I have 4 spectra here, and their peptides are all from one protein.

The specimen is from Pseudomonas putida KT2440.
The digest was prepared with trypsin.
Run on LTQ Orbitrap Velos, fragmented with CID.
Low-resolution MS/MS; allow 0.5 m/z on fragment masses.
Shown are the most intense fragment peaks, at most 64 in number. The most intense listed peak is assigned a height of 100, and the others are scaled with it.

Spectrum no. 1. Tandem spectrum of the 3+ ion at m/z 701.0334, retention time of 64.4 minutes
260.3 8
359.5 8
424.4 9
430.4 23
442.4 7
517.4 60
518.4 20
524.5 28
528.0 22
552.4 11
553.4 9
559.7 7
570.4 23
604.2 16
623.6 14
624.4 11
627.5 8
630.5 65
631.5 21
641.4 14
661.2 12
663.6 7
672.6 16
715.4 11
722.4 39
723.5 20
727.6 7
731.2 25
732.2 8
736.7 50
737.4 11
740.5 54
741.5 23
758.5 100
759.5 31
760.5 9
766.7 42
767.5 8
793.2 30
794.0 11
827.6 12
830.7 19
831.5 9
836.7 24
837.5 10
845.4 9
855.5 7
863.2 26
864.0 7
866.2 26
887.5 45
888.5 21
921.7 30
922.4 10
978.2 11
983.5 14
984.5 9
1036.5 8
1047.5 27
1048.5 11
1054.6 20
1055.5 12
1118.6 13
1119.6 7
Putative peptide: LGTVAQAVDQAC[Carbamidomethyl]EGAISAVLK (0.99)
Ions assigned:
y8	758.5
y6	630.5
y5	517.4
b8	740.5
b15++	736.7
y9	887.5
y15++	766.7
y8 M+1	759.5
b16++	793.2
b19++	921.7
y10++	524.5
y10	1047.5
y17++	866.2
b18-H2O++	863.2
y14++	731.2
b17++	836.7
b6	570.4
y4	430.4
b11++	528.0
y6 M+1	631.5
y9 M+1	888.5
b11	1054.6
y5 M+1	518.4
y16++	830.7
b13++ or y13-H2O++	672.6
b7	641.4
b10	983.5
y11	1118.6
b11 M+1	1055.5
b17-H2O++ or a9	827.6
b20++	978.2
b6-H2O	552.4
y10 M+1	1048.5
b10 M+1	984.5
y2	260.3
y3	359.5
y11++	559.7
b15-H2O++	727.6
y11 M+1	1119.6
b5	442.4
b9	855.5
b13-H2O++	663.6

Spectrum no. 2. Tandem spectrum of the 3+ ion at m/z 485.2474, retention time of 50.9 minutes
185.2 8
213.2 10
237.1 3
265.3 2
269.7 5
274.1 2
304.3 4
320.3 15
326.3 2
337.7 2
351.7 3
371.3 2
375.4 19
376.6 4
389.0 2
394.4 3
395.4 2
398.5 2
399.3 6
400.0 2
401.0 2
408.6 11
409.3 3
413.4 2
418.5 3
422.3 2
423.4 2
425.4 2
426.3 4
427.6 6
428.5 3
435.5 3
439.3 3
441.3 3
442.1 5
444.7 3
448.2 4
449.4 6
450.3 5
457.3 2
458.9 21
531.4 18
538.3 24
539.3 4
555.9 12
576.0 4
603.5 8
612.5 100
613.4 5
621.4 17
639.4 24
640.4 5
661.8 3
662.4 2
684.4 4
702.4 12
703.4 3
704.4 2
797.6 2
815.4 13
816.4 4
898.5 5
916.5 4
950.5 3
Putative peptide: LVLC[Carbamidomethyl]DTLTYAER (0.99)
Ions assigned:
y10-H2O++	612.5
y4	538.3
y5	639.4
b8++	458.9
y3	375.4
b9-H2O++	531.4
y10++ or y5-H2O	621.4
y5++	320.3
b7	815.4
b6	702.4
y9-H2O++	555.9
b7++	408.6
b2	213.2
a2	185.2
b8-H2O	898.5
y4++	269.7
y2	304.3
b10++	576.0
b6-H2O	684.4
y4 M+1	539.3
b7 M+1	816.4
b8	916.5
b6++	351.7
b6 M+1	703.4
y8-H2O	950.5
b3	326.3

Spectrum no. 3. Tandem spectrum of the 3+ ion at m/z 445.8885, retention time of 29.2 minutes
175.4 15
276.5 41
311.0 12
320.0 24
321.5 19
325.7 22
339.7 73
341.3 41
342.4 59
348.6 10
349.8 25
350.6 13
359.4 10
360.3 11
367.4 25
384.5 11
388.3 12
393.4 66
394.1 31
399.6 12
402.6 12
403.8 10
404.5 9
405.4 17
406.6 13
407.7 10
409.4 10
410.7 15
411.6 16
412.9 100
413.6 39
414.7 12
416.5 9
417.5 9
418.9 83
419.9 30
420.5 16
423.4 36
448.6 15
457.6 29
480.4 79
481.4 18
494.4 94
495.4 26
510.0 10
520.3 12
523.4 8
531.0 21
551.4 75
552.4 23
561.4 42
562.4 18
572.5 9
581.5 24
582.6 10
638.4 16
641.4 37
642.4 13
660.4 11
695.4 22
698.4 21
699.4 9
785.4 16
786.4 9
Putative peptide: HASAIASGM[Oxidation]AFTR (0.90)
Ions assigned:
b9-H2O++	412.9
y4	494.4
b5	480.4
b6	551.4
y7++	393.4
b6++	276.5
y5	641.4
y3	423.4
b10++	457.6
y4 M+1	495.4
y6++	349.8
b12++	581.5
b7++	320.0
b6 M+1	552.4
b8	695.4
y6	698.4
b11++	531.0
b5 M+1	481.4
y7	785.4
b7	638.4
y5 M+1	642.4
b8++	348.6
y6 M+1	699.4
y7 M+1	786.4

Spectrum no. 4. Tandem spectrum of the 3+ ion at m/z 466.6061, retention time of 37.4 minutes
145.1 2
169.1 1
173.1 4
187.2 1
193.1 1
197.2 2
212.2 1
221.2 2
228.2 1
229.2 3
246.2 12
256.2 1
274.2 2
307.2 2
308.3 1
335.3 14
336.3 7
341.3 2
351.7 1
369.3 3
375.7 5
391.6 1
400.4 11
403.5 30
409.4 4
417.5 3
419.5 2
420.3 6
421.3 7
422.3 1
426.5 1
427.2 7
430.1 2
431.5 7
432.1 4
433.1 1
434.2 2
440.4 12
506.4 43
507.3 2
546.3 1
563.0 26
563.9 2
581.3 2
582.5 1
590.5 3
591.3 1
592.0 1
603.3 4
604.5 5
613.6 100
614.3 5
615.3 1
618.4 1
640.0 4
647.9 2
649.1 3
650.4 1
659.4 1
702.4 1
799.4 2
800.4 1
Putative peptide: TATLVLPVGENRK (0.99)
Ions assigned:
y11++	613.6
y9++	506.4
y11-H2O+++	403.5
y10++	563.0
a3	246.2
y7++	400.4
y5	603.3
b2	173.1
y3	417.5
y12++	649.1
b4-H2O	369.3
a2	145.1

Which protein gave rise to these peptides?
Probable cytosol aminopeptidase (pepA, Q88P73).

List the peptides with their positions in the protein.
TATLVLPVGENRK (15-27), LGTVAQAVDQACEGAISAVLK (28-48), HASAIASGMAFTR (175-187), LVLCDTLTYAER (354-365).

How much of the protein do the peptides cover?
Coverage 12% (59/497 residues).